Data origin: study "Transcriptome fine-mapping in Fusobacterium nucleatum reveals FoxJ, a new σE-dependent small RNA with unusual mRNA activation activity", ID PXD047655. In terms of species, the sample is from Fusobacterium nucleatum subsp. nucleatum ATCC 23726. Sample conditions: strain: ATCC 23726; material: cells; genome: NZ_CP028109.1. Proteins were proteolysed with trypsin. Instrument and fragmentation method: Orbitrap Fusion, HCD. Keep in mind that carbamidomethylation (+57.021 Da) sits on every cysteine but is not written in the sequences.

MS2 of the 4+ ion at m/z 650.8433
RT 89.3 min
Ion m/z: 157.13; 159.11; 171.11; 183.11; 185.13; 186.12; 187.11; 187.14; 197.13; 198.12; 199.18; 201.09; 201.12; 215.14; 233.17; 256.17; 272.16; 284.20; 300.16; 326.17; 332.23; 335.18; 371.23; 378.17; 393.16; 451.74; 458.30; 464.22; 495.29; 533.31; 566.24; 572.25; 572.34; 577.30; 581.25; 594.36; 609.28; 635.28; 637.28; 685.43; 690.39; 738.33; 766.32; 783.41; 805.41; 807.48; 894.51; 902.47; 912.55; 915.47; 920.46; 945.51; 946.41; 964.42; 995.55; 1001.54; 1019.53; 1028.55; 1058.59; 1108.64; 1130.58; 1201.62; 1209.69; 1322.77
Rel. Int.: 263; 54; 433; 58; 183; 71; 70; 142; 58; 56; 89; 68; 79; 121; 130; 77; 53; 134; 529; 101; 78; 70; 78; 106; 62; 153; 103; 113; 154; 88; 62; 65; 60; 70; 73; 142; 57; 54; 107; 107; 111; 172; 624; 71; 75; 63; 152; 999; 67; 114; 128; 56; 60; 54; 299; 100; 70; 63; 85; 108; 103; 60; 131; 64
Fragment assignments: 332.23 is y3 | 495.29 is y4 | 594.36 is y5 | 807.48 is y7 | 894.51 is y8 | 995.55 is y9 | 1108.64 is y10 | 1209.69 is y11 | 1322.77 is y12 | 566.24 is b4 | 637.28 is b5 | 766.32 is b6 | 964.42 is b8 | 946.41 is b8-H2O | 581.25 is b10-H2O^2+ | 609.28 is a5 | 738.33 is a6
Likeliest peptide: MYRDAEPTQSVLTITSNVVYGKK [99%]
Calculated monoisotopic mass: 2599.3316 Da; Cleavages seen: 13 of 22; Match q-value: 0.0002; Taxon: Fusobacterium nucleatum; Precursor neutral mass: 2599.344 Da; Order taken from the database: M1-D4, P7-T8, Q9-V11, N17-V18, G21-K23
Probably co-isolated: AIAITDYSVVHSYPAAFK, charge 3, m/z 651.68; its peaks: 185.13 is b2 | 256.17 is b3 | 533.31 is y5 | 783.41 is y7 | 920.46 is y8 | 1019.53 is y9